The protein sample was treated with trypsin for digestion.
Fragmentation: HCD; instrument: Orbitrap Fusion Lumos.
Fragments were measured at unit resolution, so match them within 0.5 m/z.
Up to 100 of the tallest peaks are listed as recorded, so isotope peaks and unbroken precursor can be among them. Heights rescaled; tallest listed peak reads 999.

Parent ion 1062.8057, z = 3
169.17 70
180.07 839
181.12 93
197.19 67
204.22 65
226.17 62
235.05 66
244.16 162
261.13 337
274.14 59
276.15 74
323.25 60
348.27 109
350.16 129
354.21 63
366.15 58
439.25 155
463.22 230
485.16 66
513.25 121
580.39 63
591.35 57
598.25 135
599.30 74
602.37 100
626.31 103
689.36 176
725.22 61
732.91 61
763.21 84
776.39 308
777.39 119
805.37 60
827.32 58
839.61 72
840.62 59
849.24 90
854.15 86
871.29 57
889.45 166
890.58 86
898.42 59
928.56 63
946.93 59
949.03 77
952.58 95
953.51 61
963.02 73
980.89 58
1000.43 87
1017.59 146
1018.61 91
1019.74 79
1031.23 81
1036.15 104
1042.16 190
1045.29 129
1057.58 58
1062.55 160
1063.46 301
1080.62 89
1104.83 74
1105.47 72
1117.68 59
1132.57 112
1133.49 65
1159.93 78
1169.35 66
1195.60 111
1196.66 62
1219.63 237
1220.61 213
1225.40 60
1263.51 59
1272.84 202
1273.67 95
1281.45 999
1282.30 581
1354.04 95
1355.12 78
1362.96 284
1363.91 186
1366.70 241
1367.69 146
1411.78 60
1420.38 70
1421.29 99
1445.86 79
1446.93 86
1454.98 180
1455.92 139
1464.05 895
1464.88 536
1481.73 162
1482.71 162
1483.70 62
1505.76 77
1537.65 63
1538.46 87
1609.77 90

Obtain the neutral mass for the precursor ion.
Using (m/z − 1.00728) × 3, the mass is 3185.395 Da.

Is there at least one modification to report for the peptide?
Affirmative: oxidation on M2.

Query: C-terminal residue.
Lysine, symbol K.

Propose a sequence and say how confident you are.
IM[Oxidation]SDYPQQFHSNLQDFSDQLSSYYEK
How sure: 0.99

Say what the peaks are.
261.13,b2
276.15,y2
348.27,b3
439.25,y3
463.22,b4
598.25,a5
602.37,y4
626.31,b5
689.36,y5
776.39,y6
777.39,y6 M+1
805.37,y13++
889.45,y7
890.58,y7 M+1
1000.43,y8-NH3
1017.59,y8
1018.61,y8 M+1
1031.23,y17++
1104.83,y18++
1132.57,y9
1133.49,y9 M+1
1219.63,y10
1220.61,y10 M+1
1263.51,b10
1281.45,y21++
1362.96,y22++
1366.70,y11
1367.69,y11 M+1
1420.38,y23++
1464.05,y24++
1481.73,y12
1482.71,y12 M+1
1609.77,y13

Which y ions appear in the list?
y2, y3, y4, y5, y6, y7, y8, y9, y10, y11, y12, y13, y17, y18, y21, y22, y23 and y24.